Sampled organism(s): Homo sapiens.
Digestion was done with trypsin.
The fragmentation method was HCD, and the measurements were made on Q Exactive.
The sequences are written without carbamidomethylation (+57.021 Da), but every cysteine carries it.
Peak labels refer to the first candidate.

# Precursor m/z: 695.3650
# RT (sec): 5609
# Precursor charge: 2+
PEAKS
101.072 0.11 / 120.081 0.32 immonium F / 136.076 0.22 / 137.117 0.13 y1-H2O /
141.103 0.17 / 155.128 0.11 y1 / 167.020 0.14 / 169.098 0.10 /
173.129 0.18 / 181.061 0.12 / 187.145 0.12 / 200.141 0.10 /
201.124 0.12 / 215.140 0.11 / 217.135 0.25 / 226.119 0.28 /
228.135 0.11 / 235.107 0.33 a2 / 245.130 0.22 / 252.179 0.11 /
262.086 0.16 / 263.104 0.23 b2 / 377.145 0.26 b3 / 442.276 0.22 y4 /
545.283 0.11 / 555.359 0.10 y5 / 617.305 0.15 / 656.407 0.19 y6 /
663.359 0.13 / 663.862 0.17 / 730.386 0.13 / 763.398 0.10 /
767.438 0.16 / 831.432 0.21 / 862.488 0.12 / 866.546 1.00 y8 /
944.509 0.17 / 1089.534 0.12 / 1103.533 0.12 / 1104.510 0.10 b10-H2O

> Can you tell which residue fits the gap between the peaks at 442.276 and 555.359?
The match is leucine or isoleucine (L/I): gap 113.083, residue mass 113.084.

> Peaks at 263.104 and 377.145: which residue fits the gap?
Between the peaks lies a gap of 114.041, matching asparagine (N), for which the residue mass is 114.043.

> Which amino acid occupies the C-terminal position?
Lysine, written K.

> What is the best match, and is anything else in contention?
* DFNM(+15.99)PLTISSLK(+8.01) (0.99)

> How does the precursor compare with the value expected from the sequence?
The calculated value is m/z 695.3623, and the resulting error is +3.8 ppm.